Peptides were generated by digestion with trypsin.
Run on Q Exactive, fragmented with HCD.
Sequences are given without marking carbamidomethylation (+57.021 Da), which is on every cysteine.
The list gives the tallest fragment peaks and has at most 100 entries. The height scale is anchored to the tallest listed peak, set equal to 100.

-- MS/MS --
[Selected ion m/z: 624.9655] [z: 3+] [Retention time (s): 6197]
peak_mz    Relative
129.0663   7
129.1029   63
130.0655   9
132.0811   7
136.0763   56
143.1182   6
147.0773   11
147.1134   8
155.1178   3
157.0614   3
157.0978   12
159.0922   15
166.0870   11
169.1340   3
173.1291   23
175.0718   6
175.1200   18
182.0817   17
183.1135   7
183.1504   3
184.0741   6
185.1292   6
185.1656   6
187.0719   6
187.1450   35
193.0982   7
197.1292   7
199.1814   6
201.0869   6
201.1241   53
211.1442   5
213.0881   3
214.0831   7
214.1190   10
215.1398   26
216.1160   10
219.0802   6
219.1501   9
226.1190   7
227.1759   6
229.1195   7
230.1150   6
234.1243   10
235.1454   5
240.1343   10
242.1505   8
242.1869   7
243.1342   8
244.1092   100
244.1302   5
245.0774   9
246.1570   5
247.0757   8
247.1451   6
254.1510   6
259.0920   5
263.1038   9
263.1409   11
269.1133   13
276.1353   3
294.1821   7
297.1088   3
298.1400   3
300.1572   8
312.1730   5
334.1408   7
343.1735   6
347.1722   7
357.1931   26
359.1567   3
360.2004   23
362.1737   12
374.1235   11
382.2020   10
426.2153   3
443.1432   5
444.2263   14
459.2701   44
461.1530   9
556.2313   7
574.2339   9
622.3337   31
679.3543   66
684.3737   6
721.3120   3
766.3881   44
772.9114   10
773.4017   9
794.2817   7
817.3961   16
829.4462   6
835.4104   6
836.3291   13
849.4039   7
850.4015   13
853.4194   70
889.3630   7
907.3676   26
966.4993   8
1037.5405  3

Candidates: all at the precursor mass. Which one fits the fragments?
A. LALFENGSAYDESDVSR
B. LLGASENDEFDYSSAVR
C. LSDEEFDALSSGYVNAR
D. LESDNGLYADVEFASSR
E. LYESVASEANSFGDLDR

Choose C, LSDEEFDALSSGYVNAR. Looking at matched b and y ions, we get 2 for A, 2 for B, 15 for C, 2 for D and 1 for E.

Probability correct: 0.99
Identified fragments:
- y8, 853.4194
- y6, 679.3543
- imm Y, 136.0763
- b2, 201.1241
- y7, 766.3881
- y4, 459.2701
- y5, 622.3337
- b8, 907.3676
- a2, 173.1291
- y3, 360.2004
- y1, 175.1200
- b7, 836.3291
- internal DEE, 374.1235
- b5, 574.2339
- internal SDEE, 461.1530
- internal DAL, 300.1572
- y9, 966.4993
- internal FDA, 334.1408
- b2-18, 183.1135
- b8-18, 889.3630
- b5-18, 556.2313
- y8-18, 835.4104
- y3-17, 343.1735
- y2, 246.1570
- y10, 1037.5405
- b3-18, 298.1400
- b6, 721.3120